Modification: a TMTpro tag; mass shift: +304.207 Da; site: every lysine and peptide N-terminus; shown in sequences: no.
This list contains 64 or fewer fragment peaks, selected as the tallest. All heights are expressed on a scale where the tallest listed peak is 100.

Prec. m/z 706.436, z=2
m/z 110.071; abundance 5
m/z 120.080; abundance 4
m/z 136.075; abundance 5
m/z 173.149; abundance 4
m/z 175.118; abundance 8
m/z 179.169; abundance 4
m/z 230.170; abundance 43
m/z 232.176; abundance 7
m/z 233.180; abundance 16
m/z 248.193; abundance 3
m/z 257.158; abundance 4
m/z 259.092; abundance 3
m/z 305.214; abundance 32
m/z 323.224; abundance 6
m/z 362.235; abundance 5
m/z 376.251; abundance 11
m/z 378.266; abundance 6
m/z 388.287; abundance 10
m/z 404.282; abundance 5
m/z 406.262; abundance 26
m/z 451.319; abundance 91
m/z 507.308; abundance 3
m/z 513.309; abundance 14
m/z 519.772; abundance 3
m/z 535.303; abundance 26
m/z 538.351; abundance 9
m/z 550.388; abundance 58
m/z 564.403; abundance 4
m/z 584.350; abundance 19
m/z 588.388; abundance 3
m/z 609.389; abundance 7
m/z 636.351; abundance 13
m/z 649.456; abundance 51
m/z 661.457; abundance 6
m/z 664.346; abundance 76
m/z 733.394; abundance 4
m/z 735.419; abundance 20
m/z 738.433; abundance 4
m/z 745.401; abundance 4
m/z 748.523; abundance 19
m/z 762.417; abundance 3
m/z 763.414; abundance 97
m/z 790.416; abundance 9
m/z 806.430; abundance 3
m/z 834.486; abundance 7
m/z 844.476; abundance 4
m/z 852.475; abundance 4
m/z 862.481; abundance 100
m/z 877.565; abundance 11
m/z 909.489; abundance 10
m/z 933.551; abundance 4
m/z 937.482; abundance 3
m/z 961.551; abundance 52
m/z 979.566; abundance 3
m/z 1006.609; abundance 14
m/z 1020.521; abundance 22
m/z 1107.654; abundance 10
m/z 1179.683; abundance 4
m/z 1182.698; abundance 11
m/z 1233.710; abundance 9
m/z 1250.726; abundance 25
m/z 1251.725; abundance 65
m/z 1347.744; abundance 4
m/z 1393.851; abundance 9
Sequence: TEEVVVK (prob. 0.99)
Mods: only the fixed ones
Elemental formula: C51[13C]14H112N10[15N]4O19
Matched intensity: 64%
Cleavages seen: 6 of 6
Protein: Titin (Ttn, A2ASS6)
Residues: 19978-19984
Measured neutral mass: 1410.857 Da
Ion assignments:
m/z 110.071; abundance 5; assignment n/a
m/z 120.080; abundance 4; assignment n/a
m/z 136.075; abundance 5; assignment n/a
m/z 173.149; abundance 4; assignment n/a
m/z 175.118; abundance 8; assignment n/a
m/z 179.169; abundance 4; assignment n/a
m/z 230.170; abundance 43; assignment n/a
m/z 232.176; abundance 7; assignment n/a
m/z 233.180; abundance 16; assignment n/a
m/z 248.193; abundance 3; assignment n/a
m/z 257.158; abundance 4; assignment n/a
m/z 259.092; abundance 3; assignment int. EE
m/z 305.214; abundance 32; assignment cleaved tag
m/z 323.224; abundance 6; assignment n/a
m/z 362.235; abundance 5; assignment n/a
m/z 376.251; abundance 11; assignment n/a
m/z 378.266; abundance 6; assignment a1
m/z 388.287; abundance 10; assignment n/a
m/z 404.282; abundance 5; assignment n/a
m/z 406.262; abundance 26; assignment b1
m/z 451.319; abundance 91; assignment y1
m/z 507.308; abundance 3; assignment a2
m/z 513.309; abundance 14; assignment n/a
m/z 519.772; abundance 3; assignment n/a
m/z 535.303; abundance 26; assignment b2
m/z 538.351; abundance 9; assignment n/a
m/z 550.388; abundance 58; assignment y2
m/z 564.403; abundance 4; assignment n/a
m/z 584.350; abundance 19; assignment n/a
m/z 588.388; abundance 3; assignment n/a
m/z 609.389; abundance 7; assignment n/a
m/z 636.351; abundance 13; assignment a3
m/z 649.456; abundance 51; assignment y3
m/z 661.457; abundance 6; assignment n/a
m/z 664.346; abundance 76; assignment b3
m/z 733.394; abundance 4; assignment n/a
m/z 735.419; abundance 20; assignment a4
m/z 738.433; abundance 4; assignment n/a
m/z 745.401; abundance 4; assignment b4-H2O
m/z 748.523; abundance 19; assignment y4
m/z 762.417; abundance 3; assignment n/a
m/z 763.414; abundance 97; assignment b4
m/z 790.416; abundance 9; assignment n/a
m/z 806.430; abundance 3; assignment n/a
m/z 834.486; abundance 7; assignment a5
m/z 844.476; abundance 4; assignment b5-H2O
m/z 852.475; abundance 4; assignment n/a
m/z 862.481; abundance 100; assignment b5
m/z 877.565; abundance 11; assignment y5
m/z 909.489; abundance 10; assignment n/a
m/z 933.551; abundance 4; assignment a6
m/z 937.482; abundance 3; assignment n/a
m/z 961.551; abundance 52; assignment b6
m/z 979.566; abundance 3; assignment n/a
m/z 1006.609; abundance 14; assignment y6
m/z 1020.521; abundance 22; assignment n/a
m/z 1107.654; abundance 10; assignment n/a
m/z 1179.683; abundance 4; assignment n/a
m/z 1182.698; abundance 11; assignment n/a
m/z 1233.710; abundance 9; assignment n/a
m/z 1250.726; abundance 25; assignment n/a
m/z 1251.725; abundance 65; assignment n/a
m/z 1347.744; abundance 4; assignment n/a
m/z 1393.851; abundance 9; assignment n/a

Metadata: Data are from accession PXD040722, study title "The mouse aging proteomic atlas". Biological source: Mus musculus. Sample conditions: strain: C57BL/6J; genotype: wild type; mixed in run: ages 6, 15, 24 and 30 months. The protease here was trypsin. Acquisition was done on Orbitrap Fusion Lumos.